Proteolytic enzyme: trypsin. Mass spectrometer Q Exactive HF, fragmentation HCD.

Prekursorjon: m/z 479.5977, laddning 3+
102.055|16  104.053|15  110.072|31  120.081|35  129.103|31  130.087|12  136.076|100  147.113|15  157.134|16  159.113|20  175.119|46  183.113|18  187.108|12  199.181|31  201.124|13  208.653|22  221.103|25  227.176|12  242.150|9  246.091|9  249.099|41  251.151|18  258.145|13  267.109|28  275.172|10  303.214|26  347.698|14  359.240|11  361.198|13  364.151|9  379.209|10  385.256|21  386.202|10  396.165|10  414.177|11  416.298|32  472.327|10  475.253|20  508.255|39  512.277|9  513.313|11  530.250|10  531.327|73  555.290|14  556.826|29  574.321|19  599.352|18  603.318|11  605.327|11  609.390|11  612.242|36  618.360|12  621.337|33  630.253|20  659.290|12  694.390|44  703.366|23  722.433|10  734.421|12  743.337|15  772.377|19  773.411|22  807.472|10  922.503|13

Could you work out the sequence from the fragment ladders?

The precursor sits at m/z 479.5977 with charge 3+, so the neutral mass is 1435.771 Da.

y ions, from the C-terminus, starting at water plus a proton (19.018):
y1 147.113: +128.095 = K
y2 275.172: +128.059 = Q
y4 475.253: +200.081 = maybe A + E; order not shown
y5 574.321: +99.068 = V
y6 703.366: +129.045 = E
Difference between MH+ and the last y ion: 733.41 = an open gap

b series | from N-terminus | start H+ (1.007):
b2 251.151: +250.144 = maybe H + L/I; order not shown
b3 379.209: +128.058 = Q
b4 508.255: +129.046 = E
b5 621.337: +113.082 = L/I
b6 734.421: +113.084 = L/I

So far the sequence reads [gap 250.144]QELLEV[gap 200.081]QK, with masses in place of the unread parts. L is written for L/I.

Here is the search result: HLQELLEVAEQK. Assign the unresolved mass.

HL weighs 250.143, for the gap of 250.144.
AE weighs 200.080, for the gap of 200.081.
Whole peptide: calculated 1435.767 Da, measured 1435.771.

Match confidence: secure, 99%
Identified fragments: imm. E = 102.055, imm. H = 110.072, y1-18 = 129.103, y1-17 = 130.087, y1 = 147.113, b2 = 251.151, y2-17 = 258.145, y2 = 275.172, b3-18 = 361.198, b3 = 379.209, y3-18 = 386.202, y4 = 475.253, b4 = 508.255, y5 = 574.321, b5 = 621.337, y6 = 703.366, b6 = 734.421